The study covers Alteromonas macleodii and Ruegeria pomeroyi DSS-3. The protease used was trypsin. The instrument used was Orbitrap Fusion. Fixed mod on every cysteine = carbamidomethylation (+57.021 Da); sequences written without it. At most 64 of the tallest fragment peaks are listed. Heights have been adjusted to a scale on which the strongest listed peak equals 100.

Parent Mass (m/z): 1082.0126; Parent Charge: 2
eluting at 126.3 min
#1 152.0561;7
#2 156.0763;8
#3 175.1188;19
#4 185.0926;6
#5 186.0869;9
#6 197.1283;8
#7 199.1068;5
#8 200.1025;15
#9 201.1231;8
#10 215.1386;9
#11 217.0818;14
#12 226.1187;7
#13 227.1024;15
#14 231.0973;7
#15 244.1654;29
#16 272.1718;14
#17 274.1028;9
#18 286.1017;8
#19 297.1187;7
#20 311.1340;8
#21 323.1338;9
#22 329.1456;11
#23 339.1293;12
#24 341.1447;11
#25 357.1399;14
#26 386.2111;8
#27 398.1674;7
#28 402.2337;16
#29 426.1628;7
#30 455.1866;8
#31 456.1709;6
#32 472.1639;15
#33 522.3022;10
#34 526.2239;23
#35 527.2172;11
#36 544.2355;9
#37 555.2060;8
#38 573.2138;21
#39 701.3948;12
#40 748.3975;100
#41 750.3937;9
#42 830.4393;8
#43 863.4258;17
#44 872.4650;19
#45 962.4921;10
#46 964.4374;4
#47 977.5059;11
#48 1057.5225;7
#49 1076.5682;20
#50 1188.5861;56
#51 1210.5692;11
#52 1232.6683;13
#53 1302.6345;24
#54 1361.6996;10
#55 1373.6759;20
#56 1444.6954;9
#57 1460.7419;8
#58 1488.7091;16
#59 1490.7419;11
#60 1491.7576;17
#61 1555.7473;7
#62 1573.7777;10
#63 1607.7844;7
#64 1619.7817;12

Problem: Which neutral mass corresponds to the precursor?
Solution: 2162.011 Da, i.e. (m/z − 1.00728) × 2.

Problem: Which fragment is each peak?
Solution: {"244.1654": "y2 +PK", "402.2337": "y4 +SA", "701.3948": "y6 +WL", "830.4393": "y7 +E", "977.5059": "y8 +F", "1076.5682": "y9 +V", "1232.6683": "y11 +GV", "1361.6996": "y12 +E", "1490.7419": "y13 +E", "1619.7817": "y14 +E", "231.0973": "b2 +ET", "544.2355": "b5 +QNA", "341.1447": "b3-H2O", "455.1866": "b4-H2O", "456.1709": "b4-NH3", "526.2239": "b5-H2O", "1491.7576": "y13 iso1"}

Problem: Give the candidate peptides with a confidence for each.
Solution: ETQNAEEEGVVFEWLSAPK
P(correct): 99%

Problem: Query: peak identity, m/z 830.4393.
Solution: The ion observed at m/z 830.4393 is y7. It represents the last 7 residues (EWLSAPK), charge 1+.

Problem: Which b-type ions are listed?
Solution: b2 and b5.

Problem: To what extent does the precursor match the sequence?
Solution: Calculated m/z 1082.0157 implies an error of -2.8 ppm.